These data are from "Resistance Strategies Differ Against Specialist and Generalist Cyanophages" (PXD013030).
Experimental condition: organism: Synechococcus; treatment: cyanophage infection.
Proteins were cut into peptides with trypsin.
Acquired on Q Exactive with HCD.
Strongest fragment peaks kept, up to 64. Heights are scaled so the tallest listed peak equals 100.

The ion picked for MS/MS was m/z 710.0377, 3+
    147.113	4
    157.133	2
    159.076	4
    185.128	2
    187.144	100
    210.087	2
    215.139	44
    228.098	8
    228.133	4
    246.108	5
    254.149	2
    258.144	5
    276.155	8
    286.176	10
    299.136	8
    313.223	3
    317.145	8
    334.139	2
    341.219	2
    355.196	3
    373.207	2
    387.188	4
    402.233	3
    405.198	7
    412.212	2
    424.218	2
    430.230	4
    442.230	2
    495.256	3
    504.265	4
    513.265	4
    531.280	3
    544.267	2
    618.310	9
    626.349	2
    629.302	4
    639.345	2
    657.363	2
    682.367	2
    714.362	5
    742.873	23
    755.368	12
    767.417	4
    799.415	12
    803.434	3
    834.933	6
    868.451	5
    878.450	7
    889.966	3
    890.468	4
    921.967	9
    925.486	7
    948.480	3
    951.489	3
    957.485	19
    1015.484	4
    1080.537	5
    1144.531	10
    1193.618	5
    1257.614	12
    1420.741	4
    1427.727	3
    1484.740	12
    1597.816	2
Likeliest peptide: TLASSAIGGILEM[+15.9949]IHNVEEK
Confidence: confident
Modifications: oxidation on M13
Elemental formula: C91H154N24O32S
Precursor error: +1.5 ppm
Labelled peaks: 147.113 [y1]; 157.133 [internal LA-CO]; 159.076 [internal AS]; 185.128 [internal LA]; 187.144 [a2]; 215.139 [b2]; 228.098 [internal ASS-H2O]; 228.133 [internal IGG]; 246.108 [internal ASS]; 258.144 [y2-H2O]; 276.155 [y2]; 286.176 [b3]; 317.145 [internal ASSA]; 341.219 [internal IGGI]; 355.196 [b4-H2O]; 373.207 [b4]; 387.188 [y3-H2O]; 405.198 [y3]; 442.230 [b5-H2O]; 504.265 [y4]; 513.265 [b6-H2O]; 531.280 [b6]; 618.310 [y5]; 626.349 [b7-H2O]; 682.367 [y12-CH4SO++]; 714.362 [y12++]; 742.873 [y13++]; 755.368 [y6]; 767.417 [y14-CH4SO++]; 799.415 [y14++]; 834.933 [y15++]; 868.451 [y7]; 878.450 [y16++]; 889.966 [y17-CH4SO++]; 890.468 [y17-CH4SO++ isotope]; 921.967 [y17++]; 925.486 [y18-CH4SO++]; 948.480 [y18-H2O++]; 951.489 [y8-CH4SO]; 957.485 [y18++]; 1015.484 [y8]; 1080.537 [y9-CH4SO]; 1144.531 [y9]; 1193.618 [y10-CH4SO]; 1257.614 [y10]; 1420.741 [y13-CH4SO]; 1427.727 [y12]; 1484.740 [y13]; 1597.816 [y14]